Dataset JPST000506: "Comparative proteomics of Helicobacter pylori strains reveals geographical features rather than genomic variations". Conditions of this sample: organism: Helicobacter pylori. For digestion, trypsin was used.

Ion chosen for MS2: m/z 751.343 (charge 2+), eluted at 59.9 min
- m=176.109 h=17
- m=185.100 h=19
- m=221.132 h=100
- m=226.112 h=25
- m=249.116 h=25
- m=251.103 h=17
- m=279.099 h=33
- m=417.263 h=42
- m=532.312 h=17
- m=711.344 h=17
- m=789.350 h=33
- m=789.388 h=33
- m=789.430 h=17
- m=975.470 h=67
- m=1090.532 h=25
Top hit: TFYDSVQDENKR
Chance of being right: 0.90
Mods: none | Molecular formula: C64H96N18O24 | Calculated mass: 1500.6845 Da | Matched intensity: 65% | Backbone bonds with an ion: 4 of 11 | Neutral mass: 1500.671 Da | Order taken from the database: T1-Y3, S5-V6, Q7-E9, N10-R12
Identified fragments: 417.263: y3+, 789.388: y6+, 975.470: y8+, 1090.532: y9+, 221.132: a2+, 251.103: internal YD-CO, 279.099: internal YD